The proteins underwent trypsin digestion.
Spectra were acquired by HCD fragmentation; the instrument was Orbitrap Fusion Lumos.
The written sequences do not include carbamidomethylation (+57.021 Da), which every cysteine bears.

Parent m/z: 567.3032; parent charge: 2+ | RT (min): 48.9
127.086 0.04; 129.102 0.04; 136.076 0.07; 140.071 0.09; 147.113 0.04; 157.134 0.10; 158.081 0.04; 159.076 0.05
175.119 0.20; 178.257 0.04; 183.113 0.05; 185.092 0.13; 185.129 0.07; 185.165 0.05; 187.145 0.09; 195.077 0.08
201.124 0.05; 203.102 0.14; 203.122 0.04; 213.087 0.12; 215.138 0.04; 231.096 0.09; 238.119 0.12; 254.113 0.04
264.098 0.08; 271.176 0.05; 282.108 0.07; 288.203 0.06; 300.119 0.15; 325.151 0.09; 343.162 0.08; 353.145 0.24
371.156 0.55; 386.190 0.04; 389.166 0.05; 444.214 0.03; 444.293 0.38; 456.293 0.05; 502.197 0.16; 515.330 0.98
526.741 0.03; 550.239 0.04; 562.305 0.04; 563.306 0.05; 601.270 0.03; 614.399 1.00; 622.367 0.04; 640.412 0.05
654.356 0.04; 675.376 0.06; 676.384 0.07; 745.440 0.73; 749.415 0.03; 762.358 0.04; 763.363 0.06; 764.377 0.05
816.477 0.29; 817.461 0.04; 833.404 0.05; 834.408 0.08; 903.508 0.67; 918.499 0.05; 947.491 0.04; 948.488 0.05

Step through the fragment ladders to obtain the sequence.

The precursor's neutral mass is 1132.592 Da, given m/z 567.3032 and charge 2+.

y ladder, starting at 19.018 for water plus a proton, read from the C-terminus:
y1 175.119: +156.101 = R
y2 288.203: +113.084 = L/I
y ion 444.293: +156.090 = a gap that could be R, or G + V
y ion 515.330: +71.037 = A
y ion 614.399: +99.069 = V
y ion 745.440: +131.041 = M
y ion 816.477: +71.037 = A
y ion 903.508: +87.031 = S
Delta (MH+ - last y): 230.09 = a gap that could be E + T, or M + V

b ions in order from the N-terminus, measured from a proton (1.007):
b2 231.096: +230.089 = a gap that could be E + T
b4 389.166: +158.070 = a gap that could be A + S, or G + T

Combined: [230.089]SAMVA[156.090]LR. These steps give only the mass of each gap. Mass does not tell L from I, so L stands for either.

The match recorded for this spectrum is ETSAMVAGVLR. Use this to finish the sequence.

ET weighs 230.090, for the gap of 230.089.
GV weighs 156.090, for the gap of 156.090.
Peptide mass: 1132.591 Da (calculated).

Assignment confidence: near certain
Annotated peaks:
mz,ion
175.119,y1
288.203,y2
444.293,y4
515.330,y5
614.399,y6
745.440,y7
816.477,y8
903.508,y9
231.096,b2
389.166,b4
271.176,y2-NH3
213.087,b2-H2O
300.119,b3-H2O
371.156,b4-H2O
502.197,b5-H2O
601.270,b6-H2O
203.102,a2
159.076,int(SA)